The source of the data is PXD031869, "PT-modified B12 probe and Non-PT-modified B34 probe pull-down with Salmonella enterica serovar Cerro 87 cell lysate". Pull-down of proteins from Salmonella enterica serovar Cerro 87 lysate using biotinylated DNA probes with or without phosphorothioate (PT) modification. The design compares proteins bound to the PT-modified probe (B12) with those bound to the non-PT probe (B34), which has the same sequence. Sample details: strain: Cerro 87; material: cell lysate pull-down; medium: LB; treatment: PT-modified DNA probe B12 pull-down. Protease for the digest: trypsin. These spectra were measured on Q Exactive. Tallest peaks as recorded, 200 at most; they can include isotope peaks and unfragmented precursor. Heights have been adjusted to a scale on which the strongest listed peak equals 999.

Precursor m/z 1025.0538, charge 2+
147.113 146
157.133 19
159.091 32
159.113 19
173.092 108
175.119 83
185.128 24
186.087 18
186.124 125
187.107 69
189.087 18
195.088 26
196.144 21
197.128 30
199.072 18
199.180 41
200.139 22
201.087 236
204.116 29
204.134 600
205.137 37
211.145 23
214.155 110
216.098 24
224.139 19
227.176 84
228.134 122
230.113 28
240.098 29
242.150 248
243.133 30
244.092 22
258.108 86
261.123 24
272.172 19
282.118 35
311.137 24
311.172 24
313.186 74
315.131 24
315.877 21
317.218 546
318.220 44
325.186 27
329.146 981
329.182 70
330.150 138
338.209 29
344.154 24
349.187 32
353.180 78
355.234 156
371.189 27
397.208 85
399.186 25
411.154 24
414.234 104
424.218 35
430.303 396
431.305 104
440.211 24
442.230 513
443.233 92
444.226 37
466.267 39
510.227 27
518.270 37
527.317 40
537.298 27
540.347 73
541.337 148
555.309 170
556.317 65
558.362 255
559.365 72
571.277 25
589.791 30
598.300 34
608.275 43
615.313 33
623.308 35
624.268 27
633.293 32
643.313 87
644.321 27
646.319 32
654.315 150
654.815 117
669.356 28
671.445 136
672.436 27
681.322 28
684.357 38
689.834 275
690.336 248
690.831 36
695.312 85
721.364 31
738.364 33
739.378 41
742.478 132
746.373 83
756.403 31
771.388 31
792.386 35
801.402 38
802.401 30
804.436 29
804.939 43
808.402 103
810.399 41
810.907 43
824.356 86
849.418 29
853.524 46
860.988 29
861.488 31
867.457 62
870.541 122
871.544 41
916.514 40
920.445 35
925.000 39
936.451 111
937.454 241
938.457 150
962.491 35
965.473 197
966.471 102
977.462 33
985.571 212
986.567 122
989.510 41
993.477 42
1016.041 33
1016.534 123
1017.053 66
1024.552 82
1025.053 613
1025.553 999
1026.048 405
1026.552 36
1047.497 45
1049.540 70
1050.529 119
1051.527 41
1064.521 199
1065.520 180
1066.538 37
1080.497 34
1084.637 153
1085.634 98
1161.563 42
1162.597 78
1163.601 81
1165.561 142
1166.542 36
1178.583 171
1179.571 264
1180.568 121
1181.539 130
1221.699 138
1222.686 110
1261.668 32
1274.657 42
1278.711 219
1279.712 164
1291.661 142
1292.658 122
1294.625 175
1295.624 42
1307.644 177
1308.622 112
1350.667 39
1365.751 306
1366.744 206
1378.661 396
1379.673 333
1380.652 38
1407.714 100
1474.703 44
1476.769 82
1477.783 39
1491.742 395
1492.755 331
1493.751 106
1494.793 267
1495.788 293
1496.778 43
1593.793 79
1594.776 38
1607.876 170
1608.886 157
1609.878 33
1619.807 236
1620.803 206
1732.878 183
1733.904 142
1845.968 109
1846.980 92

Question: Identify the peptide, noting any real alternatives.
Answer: AEQLLESGHVDQAIQLLGK, 0.99

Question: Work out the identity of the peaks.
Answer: y1 (147.113); internal AI-CO (157.133); a2 (173.092); internal AI (185.128); y2-H2O (186.124); y2-NH3 (187.107); internal GH (195.088); internal LL-CO (199.180); b2 (201.087); y2 (204.134); y2 M+1 (205.137); internal QL-CO (214.155); internal DQ-CO (216.098); internal LL (227.176); internal EQ-CO (230.113); internal EQ-H2O (240.098); internal QL (242.150); internal LE (243.133); internal DQ (244.092); internal EQ (258.108); internal SGH (282.118); b3-H2O (311.137); internal QAI (313.186); internal DQA (315.131); y3 (317.218); y3 M+1 (318.220); b3 (329.146); b3 M+1 (330.150); internal QLL (355.234); a4 (414.234); b4-H2O (424.218); y4 (430.303); y4 M+1 (431.305); b4 (442.230); b4 M+1 (443.233); a5 (527.317); b5-H2O (537.298); y5-NH3 (541.337); b5 (555.309); b5 M+1 (556.317); y5 (558.362); y5 M+1 (559.365); b12++ (654.315); b12++ M+1 (654.815); y6 (671.445); b13-NH3++ (681.322); b6 (684.357); b13++ (689.834); b13++ M+1 (690.336); b13++ M+2 (690.831); y7 (742.478); b14++ (746.373); b7 (771.388); b15-H2O++ (801.402); y15++ (804.436); y15++ M+1 (804.939); b15++ (810.399); b15++ M+1 (810.907); y16++ (860.988); y16++ M+1 (861.488); y8 (870.541); y8 M+1 (871.544); b9 (965.473); b9 M+1 (966.471); y9 (985.571); y9 M+1 (986.567); p-H2O++ (1016.041); p-NH3++ (1016.534); p++ (1025.053); p++ M+1 (1025.553); p++ M+2 (1026.048); p++ M+3 (1026.552); y10 (1084.637); y10 M+1 (1085.634); b11-H2O (1161.563); b11 (1179.571); b11 M+1 (1180.568); y11 (1221.699); y12 (1278.711); y12 M+1 (1279.712); a13 (1350.667); y13 (1365.751); y13 M+1 (1366.744); b13 (1378.661); b13 M+1 (1379.673); y14-H2O (1476.769); y14-H2O M+1 (1477.783); b14 (1491.742); b14 M+1 (1492.755); b14 M+2 (1493.751); y14 (1494.793); y14 M+1 (1495.788); y15 (1607.876); y15 M+1 (1608.886); y15 M+2 (1609.878); b15 (1619.807); b15 M+1 (1620.803); b16 (1732.878); b17 (1845.968); b17 M+1 (1846.980)

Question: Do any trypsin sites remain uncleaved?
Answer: There are none.